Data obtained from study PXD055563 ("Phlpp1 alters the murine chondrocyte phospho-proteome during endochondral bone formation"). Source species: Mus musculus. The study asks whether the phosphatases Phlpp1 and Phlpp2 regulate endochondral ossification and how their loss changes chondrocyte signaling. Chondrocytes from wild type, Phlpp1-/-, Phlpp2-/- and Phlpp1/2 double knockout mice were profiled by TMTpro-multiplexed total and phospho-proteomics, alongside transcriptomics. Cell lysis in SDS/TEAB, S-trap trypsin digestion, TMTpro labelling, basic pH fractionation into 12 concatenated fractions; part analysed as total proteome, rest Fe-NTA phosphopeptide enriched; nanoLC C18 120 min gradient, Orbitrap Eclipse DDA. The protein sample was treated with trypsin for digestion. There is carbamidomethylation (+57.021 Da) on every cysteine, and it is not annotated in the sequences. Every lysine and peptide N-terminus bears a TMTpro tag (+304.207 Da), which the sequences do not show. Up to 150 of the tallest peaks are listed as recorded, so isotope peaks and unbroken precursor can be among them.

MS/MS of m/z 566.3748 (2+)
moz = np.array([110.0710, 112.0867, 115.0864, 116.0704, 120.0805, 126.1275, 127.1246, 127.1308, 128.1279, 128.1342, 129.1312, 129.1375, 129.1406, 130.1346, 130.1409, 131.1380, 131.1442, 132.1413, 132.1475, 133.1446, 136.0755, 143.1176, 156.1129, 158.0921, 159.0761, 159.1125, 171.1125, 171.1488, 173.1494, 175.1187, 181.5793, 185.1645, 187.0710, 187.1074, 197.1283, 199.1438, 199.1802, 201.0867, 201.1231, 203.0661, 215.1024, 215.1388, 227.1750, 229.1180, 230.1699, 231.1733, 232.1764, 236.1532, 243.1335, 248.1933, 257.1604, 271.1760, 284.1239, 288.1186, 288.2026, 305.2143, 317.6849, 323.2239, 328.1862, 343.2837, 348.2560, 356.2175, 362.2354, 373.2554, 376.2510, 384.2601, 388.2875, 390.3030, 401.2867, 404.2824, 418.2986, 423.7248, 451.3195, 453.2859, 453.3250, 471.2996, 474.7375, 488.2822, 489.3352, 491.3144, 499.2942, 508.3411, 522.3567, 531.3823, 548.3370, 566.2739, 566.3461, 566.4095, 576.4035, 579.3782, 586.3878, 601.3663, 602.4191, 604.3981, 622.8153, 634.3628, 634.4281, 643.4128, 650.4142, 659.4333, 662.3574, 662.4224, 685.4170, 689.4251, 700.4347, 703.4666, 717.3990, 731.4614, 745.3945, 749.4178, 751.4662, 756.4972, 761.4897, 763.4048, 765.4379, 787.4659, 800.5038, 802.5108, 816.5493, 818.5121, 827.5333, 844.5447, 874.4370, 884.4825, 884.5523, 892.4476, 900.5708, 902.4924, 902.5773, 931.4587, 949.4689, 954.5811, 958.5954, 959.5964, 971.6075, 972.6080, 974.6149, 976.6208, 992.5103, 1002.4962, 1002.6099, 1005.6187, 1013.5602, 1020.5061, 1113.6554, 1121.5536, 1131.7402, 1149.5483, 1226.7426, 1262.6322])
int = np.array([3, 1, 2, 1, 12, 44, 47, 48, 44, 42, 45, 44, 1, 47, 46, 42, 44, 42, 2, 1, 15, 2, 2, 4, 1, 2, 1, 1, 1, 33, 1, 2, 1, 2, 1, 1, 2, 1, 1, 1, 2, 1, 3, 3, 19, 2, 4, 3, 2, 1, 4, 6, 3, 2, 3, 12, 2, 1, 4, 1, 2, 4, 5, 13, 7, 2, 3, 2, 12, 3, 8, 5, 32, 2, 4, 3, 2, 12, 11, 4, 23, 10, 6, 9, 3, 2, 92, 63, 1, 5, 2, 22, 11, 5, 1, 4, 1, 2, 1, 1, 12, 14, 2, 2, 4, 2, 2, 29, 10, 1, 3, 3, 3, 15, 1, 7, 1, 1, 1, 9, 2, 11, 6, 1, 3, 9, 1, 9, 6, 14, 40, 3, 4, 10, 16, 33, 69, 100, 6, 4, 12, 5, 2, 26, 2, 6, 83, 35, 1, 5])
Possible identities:
  ALLELLR - good, 90%
Share of listed intensity explained: 44% | Cleavages seen: 6 of 6 | Neutral mass: 1130.735 Da | Residues the ladder does not order: none
Annotated peaks:
* 112.0867 = immonium R-NH3
* 126.1275 = tag reporter
* 127.1246 = tag reporter
* 127.1308 = tag reporter
* 128.1279 = tag reporter
* 128.1342 = tag reporter
* 129.1312 = tag reporter
* 129.1375 = tag reporter
* 129.1406 = tag reporter
* 130.1346 = tag reporter
* 130.1409 = tag reporter
* 131.1380 = tag reporter
* 131.1442 = tag reporter
* 132.1413 = tag reporter
* 132.1475 = tag reporter
* 133.1446 = tag reporter
* 158.0921 = y1-NH3
* 175.1187 = y1
* 271.1760 = y2-NH3
* 288.2026 = y2
* 305.2143 = tag ion
* 348.2560 = a1
* 376.2510 = b1
* 384.2601 = y3-NH3
* 401.2867 = y3
* 489.3352 = b2
* 602.4191 = b3
* 643.4128 = y5
* 703.4666 = a4
* 731.4614 = b4
* 756.4972 = y6
* 816.5493 = a5
* 844.5447 = b5
* 1131.7402 = precursor